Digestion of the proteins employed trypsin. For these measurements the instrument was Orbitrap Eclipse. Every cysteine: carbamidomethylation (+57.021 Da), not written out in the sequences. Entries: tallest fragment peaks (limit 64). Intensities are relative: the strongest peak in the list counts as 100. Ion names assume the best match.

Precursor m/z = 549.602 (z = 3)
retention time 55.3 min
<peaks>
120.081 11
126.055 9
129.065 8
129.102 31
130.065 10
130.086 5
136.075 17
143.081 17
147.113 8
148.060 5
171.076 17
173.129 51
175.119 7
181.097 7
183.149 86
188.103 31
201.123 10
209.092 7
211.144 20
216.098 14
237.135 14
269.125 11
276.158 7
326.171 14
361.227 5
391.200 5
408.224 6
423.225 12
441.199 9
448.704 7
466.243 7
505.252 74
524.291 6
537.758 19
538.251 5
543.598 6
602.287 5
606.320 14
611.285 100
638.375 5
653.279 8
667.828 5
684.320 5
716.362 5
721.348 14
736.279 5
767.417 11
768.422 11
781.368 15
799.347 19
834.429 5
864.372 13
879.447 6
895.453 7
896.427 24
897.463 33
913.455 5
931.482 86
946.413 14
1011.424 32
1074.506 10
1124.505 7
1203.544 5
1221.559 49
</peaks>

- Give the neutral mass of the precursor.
  1645.784 Da, found by subtracting 1.00728 from the m/z and multiplying the difference by 3.

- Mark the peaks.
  {"y1+ +E": 148.060, "y2+ +K": 276.158, "y3+ +F": 423.225, "y4+ +D": 538.251, "y5+ +D": 653.279, "y6+ +K": 781.368, "y7++ +D": 448.704, "y8+ +D": 1011.424, "y9+ +I": 1124.505, "y10+ +P": 1221.559, "y10++": 611.285, "y11++ +I": 667.828, "y12++ +P": 716.362, "b2+ +NT": 216.098, "y10-H2O+": 1203.544, "y10-H2O++": 602.287, "b4-H2O+": 408.224, "a2+": 188.103, "prec-H2O+++": 543.598, "internal PID": 326.171, "internal DFK": 391.200, "internal PIDD": 441.199, "internal PIDDKD": 684.320, "immonium F": 120.081}

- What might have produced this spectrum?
  - NTPIPIDDKDDFKE (0.99)

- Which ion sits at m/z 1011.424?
  The ion observed at m/z 1011.424 is y8+. It represents the last 8 residues (DDKDDFKE), charge 1+.

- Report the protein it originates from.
  Sodium/pyruvate cotransporter bass2 (KIW84_041444, A0A9D5ALA9, Pisum sativum), residues 403 to 416.

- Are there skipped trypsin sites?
  2, after K9 and K13.

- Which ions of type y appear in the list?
  y1, y2, y3, y4, y5, y6, y7, y8, y9, y10, y11 and y12.